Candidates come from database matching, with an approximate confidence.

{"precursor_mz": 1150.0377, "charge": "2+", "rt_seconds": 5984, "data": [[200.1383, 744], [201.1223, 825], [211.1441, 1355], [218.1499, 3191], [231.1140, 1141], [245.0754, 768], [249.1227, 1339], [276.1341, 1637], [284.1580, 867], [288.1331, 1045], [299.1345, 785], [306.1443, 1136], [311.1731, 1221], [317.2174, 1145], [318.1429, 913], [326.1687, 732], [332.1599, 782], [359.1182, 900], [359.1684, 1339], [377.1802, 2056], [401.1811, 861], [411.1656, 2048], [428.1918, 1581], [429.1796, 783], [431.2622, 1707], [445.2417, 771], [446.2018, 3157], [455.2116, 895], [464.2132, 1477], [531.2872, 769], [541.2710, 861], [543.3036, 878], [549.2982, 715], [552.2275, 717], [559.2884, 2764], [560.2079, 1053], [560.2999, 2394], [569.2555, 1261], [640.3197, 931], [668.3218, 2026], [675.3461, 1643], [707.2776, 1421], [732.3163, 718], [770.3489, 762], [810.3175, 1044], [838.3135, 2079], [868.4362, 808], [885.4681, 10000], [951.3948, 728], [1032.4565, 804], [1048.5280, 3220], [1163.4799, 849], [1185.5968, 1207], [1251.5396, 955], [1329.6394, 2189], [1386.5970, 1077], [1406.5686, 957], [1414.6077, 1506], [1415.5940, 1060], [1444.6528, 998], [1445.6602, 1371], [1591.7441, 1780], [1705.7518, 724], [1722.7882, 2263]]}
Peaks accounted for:
y2+: 218.1499
y3+: 317.2174
y4+: 431.2622
y5+: 560.2999
y8+: 885.4681
y9+: 1048.5280
y10+: 1185.5968
y12+: 1329.6394
y13+: 1444.6528
y14+: 1591.7441
y15+: 1722.7882
b3+: 276.1341
b4+: 377.1802
b5+: 464.2132
b12+: 1251.5396
b13+: 1414.6077
y2-H2O+: 200.1383
y2-NH3+: 201.1223
y8-NH3+: 868.4362
y15-NH3+: 1705.7518
b4-H2O+: 359.1684
b5-H2O+: 446.2018
b6-H2O+: 559.2884
b19-H2O++: 1032.4565
int PI: 211.1441
int FT-H2O: 231.1140
int DE: 245.0754
int FT: 249.1227
int GFT-H2O: 288.1331
int GFT: 306.1443
int PID: 326.1687
int DEN: 359.1182
int PIDE: 455.2116
int PIDEN: 569.2555
int PIDENV: 668.3218
y13+ isotope: 1445.6602
Best match: AGFTSIMFDGSHYPIDENVAK
Confidence in the match: very strong
Mods: none; Chemical formula: C103H151N25O33S; Mass error: -0.8 ppm; Matched intensity: 69%; Backbone bonds with an ion: 14 of 20

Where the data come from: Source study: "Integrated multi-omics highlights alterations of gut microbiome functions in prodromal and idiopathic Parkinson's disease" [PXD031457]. Conditions of this sample: organism: human gut metagenome; material: feces. The proteins underwent trypsin digestion. Instrument: Q Exactive HF.